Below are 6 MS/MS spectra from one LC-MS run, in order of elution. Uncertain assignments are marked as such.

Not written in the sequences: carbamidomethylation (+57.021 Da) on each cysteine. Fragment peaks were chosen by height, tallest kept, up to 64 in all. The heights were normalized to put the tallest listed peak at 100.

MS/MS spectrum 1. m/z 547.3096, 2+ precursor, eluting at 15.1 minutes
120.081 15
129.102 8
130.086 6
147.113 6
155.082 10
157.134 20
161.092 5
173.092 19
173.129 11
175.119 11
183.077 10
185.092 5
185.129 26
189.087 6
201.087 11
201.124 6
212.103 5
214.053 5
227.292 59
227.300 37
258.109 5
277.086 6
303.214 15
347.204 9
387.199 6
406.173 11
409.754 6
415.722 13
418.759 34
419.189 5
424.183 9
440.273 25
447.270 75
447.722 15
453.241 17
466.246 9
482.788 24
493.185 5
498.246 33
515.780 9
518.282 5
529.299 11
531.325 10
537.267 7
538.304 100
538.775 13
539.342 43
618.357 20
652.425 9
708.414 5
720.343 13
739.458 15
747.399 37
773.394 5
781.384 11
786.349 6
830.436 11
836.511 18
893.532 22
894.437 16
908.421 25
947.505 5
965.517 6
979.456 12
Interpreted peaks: y1 = 147.113, y2 = 303.214, y3 = 440.273, y4 = 539.342, y5 = 652.425, y6 = 739.458, y7 = 836.511, y7^2 = 418.759, y8 = 893.532, y8^2 = 447.270, y9^2 = 482.788, b2 = 201.087, b3 = 258.109, b9 = 947.505, y1-H2O = 129.102, y1-NH3 = 130.086, y7-H2O^2 = 409.754, b2-H2O = 183.077, b5-H2O = 424.183, b6-H2O = 537.267, b8-H2O = 773.394, b8-H2O^2 = 387.199, a2 = 173.092, precursor-H2O^2 = 538.304, GP internal = 155.082, SI-CO internal = 173.129, PS internal = 185.092, SI internal = 201.124
Sequence: EAGPSIVHRK
ID confidence: 0.99
Close rivals: n/a
Mods: none
Chemical formula: C47H80N16O14
Cleavage: one end was not made by the enzyme

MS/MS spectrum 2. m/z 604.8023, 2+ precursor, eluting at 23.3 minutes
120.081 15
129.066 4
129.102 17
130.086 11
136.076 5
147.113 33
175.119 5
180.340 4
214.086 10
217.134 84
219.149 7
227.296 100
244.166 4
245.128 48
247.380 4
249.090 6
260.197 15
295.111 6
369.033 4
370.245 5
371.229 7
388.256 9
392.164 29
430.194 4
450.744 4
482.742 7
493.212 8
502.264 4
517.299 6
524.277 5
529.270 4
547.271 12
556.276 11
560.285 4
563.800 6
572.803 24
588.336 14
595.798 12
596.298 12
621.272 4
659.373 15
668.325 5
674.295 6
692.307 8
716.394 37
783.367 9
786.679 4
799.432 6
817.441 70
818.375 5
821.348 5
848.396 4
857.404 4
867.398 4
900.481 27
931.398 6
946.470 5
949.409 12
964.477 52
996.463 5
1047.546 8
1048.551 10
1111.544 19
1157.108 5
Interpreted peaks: y1 = 147.113, y2 = 260.197, y3 = 388.256, y4 = 517.299, y5 = 588.336, y6 = 659.373, y7 = 716.394, y8 = 817.441, y9 = 964.477, y9^2 = 482.742, y10 = 1111.544, y10^2 = 556.276, b2 = 245.128, b3 = 392.164, b4 = 493.212, b6 = 621.272, b7 = 692.307, b8 = 821.348, b9 = 949.409, y1-H2O = 129.102, y1-NH3 = 130.086, y3-H2O = 370.245, y3-NH3 = 371.229, y8-H2O = 799.432, y9-CH4SO = 900.481, y9-H2O = 946.470, y9-CH4SO^2 = 450.744, y10-CH4SO = 1047.546, y10-CH4SO^2 = 524.277, y10-H2O^2 = 547.271, b7-H2O = 674.295, b9-H2O = 931.398, a2 = 217.134, precursor-CH4SO^2 = 572.803, precursor-H2O^2 = 595.798, GA internal = 129.066, M(+15.99)T internal = 249.090, FM(+15.99) internal = 295.111, F immonium = 120.081, precursor-H2O^2 isotope = 596.298, y10-CH4SO isotope = 1048.551
Sequence: PFM(+15.99)TGAAEQIK
ID confidence: 0.99
Close rivals: n/a
Mods: oxidation on M3
Chemical formula: C53H85N13O17S

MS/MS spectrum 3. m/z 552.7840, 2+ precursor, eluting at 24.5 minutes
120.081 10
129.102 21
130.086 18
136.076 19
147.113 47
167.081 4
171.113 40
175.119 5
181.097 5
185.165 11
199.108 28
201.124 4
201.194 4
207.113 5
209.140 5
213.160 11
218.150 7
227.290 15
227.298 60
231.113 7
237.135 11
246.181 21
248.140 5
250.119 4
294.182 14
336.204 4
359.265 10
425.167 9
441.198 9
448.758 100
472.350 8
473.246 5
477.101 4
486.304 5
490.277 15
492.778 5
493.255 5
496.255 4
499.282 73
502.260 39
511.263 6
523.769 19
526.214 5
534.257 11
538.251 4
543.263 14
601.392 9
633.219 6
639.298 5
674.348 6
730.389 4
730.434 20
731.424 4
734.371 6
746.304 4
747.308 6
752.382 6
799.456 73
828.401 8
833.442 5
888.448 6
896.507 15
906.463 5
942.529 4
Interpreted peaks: no ion series assigned
Sequence: no confident match

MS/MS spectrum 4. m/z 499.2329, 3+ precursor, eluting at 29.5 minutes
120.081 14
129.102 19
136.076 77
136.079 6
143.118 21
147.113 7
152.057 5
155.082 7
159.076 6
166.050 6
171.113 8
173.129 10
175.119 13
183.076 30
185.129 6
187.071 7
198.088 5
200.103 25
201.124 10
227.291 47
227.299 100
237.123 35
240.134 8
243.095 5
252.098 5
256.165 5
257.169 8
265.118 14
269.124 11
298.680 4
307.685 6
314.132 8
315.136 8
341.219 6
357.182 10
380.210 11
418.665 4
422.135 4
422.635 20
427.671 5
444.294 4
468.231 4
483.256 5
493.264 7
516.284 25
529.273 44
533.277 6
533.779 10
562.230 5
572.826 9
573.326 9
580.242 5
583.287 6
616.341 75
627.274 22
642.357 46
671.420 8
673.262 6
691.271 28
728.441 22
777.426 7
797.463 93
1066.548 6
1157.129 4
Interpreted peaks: y1 = 175.119, y4 = 580.242, y5 = 691.271, y6^2 = 427.671, b5 = 529.273, b6 = 642.357, y4-H2O = 562.230, y5-CH4SO = 627.274, y5-H2O = 673.262, y6-H2O^2 = 418.665, Y immonium = 136.076
Sequence: SRLGDLYE(-18.01)EEM(+15.99)R
ID confidence: 0.30
Close rivals: n/a

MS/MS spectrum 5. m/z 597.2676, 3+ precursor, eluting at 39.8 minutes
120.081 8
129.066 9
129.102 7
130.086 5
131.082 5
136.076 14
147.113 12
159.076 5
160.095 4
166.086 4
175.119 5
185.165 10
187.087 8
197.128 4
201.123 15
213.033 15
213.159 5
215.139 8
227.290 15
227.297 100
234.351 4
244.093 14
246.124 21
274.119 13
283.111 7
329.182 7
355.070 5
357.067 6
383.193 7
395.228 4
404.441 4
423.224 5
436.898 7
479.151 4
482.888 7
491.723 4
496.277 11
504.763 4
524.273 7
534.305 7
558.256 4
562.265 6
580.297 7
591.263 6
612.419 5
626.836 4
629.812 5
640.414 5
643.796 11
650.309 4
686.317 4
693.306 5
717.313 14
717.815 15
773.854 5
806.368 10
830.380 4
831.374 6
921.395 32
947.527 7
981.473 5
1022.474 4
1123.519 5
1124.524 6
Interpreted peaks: no ion series assigned
Sequence: no confident match

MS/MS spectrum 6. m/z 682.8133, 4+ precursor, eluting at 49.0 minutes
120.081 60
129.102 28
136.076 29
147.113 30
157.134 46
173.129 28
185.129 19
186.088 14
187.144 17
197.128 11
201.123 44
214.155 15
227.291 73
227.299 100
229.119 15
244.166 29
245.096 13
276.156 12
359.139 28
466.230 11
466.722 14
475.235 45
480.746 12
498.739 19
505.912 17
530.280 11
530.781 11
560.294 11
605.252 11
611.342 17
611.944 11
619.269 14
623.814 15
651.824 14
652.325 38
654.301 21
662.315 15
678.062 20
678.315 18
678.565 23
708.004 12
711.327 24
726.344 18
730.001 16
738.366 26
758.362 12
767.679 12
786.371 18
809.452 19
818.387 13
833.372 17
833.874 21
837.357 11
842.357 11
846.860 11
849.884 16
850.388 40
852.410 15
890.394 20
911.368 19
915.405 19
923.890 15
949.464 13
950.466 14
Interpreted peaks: y1 = 147.113, y6 = 738.366, y7 = 852.410, y8 = 949.464, y8^2 = 475.235, y11^2 = 654.301, b2 = 185.129, b10^2 = 605.252, b12^2 = 711.327, b14^2 = 833.372, b15^2 = 890.394, y1-H2O = 129.102, y8-H2O^2 = 466.230, y8-NH3^2 = 466.722, a2 = 157.134, precursor-H2O^4 = 678.315, PM(+15.99)N internal = 359.139, F immonium = 120.081, precursor-H2O^4 isotope = 678.565, b14^2 isotope = 833.874, y8 isotope = 950.466
Sequence: ALEN(+0.98)DPDCRHVIPM(+15.99)NPNTDDLFK
ID confidence: 0.35
Close rivals: n/a

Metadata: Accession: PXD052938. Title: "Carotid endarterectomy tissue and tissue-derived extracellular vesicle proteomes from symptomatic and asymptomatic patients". Biological source: Homo sapiens. The enzyme used for digestion was trypsin. Instrument: Orbitrap Exploris 480; fragmentation: HCD.